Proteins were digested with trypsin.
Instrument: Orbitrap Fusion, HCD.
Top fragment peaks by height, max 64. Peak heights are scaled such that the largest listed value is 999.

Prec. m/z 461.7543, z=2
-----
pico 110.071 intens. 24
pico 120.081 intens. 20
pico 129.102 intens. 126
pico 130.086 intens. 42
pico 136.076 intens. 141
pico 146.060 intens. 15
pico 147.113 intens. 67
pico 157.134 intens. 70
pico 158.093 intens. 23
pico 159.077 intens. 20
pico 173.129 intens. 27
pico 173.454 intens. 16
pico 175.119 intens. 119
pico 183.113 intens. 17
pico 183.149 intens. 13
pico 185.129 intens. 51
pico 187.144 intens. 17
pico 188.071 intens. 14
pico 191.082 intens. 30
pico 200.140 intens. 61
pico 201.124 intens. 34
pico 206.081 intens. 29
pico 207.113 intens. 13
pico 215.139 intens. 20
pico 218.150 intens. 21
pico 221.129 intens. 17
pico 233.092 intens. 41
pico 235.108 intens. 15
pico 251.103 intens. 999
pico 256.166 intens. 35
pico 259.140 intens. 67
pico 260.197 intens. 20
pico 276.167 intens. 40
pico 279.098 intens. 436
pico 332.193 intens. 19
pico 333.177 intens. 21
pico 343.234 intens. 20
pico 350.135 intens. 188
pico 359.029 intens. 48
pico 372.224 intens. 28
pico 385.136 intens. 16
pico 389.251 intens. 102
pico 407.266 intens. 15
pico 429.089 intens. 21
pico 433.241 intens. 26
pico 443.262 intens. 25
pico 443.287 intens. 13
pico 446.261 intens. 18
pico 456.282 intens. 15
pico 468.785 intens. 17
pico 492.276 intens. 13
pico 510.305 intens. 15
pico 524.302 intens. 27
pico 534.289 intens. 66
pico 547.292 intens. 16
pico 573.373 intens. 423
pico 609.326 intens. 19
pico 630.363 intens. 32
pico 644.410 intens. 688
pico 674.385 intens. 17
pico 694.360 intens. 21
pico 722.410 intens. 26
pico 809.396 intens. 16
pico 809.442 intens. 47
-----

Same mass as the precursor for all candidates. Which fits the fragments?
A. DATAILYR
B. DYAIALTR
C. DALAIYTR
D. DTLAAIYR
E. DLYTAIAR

B, peptide DYAIALTR.

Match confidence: confident, 99%
Identified fragments: 136.076 imm Y; 157.134 int(AI-CO); 158.093 y1-NH3; 175.119 y1; 185.129 int(AI); 187.144 int(LT-CO); 207.113 int(YA-CO); 215.139 int(LT); 235.108 int(YA); 251.103 a2; 256.166 int(AIA); 259.140 y2-NH3; 276.167 y2; 279.098 b2; 350.135 b3; 372.224 y3-NH3; 389.251 y3; 443.262 y4-NH3; 573.373 y5; 644.410 y6